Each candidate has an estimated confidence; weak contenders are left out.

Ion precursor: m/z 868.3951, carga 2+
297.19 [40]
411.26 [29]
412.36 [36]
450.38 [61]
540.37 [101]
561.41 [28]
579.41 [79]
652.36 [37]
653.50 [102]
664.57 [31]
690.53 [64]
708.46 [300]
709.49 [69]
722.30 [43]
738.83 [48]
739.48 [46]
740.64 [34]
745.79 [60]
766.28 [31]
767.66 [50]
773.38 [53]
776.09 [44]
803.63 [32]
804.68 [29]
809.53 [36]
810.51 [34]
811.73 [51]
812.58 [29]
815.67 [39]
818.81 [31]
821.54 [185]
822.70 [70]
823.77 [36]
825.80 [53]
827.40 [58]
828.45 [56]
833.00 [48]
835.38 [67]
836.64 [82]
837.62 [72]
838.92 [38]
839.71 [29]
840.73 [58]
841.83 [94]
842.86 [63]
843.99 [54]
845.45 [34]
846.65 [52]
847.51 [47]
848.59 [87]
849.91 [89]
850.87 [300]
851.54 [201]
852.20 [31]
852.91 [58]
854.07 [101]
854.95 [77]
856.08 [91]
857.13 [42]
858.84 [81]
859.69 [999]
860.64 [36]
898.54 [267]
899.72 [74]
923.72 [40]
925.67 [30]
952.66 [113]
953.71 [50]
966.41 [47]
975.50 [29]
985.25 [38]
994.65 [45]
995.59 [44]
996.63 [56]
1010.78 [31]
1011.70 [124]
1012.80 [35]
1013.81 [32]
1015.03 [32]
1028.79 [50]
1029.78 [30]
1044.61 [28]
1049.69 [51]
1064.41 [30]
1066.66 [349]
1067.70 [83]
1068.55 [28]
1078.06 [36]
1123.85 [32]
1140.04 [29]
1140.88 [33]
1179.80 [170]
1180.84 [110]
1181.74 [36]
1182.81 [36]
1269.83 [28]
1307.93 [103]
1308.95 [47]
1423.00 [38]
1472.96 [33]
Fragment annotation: precursor-H2O++ = 859.69, y9 = 1066.66, y6 = 708.46, b8-NH3 = 898.54, y7 = 821.54, y10 = 1179.80, b9-NH3 = 1011.70, y8 = 952.66, y10 13C = 1180.84, y11 = 1307.93, b6-NH3 = 653.50, b5-NH3 = 540.37, y9 13C = 1067.70, y5 = 579.41, b8-NH3 13C = 899.72, y7 13C = 822.70, y6 13C = 709.49, y6-H2O = 690.53, y4 = 450.38, y9-NH3 = 1049.69, y8 13C = 953.71, b9 = 1028.79, y11 13C = 1308.95, b3-NH3 = 297.19, b4-NH3 = 412.36, b9-NH3 13C = 1012.80, y7-H2O = 803.63, b9 13C = 1029.78, y5-H2O = 561.41
Best hit: QGQDQLNMIEESESK, probability 99%
Molecular formula: C69H114N20O30S; Monoisotopic mass: 1734.7730 Da; Share of listed intensity explained: 51%; Cleavages seen: 8 of 14; Observed mass: 1734.776 Da

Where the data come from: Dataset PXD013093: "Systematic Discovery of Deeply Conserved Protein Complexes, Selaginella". Sample from Selaginella moellendorffii. Experimental condition: run type: fraction series; material: green tissue; extract: native protein extract, size exclusion chromatography; fraction: SEC fraction 20. Proteolytic enzyme: trypsin. Spectrometer: Orbitrap Fusion Lumos. Low-resolution MS/MS; allow 0.5 m/z on fragment masses.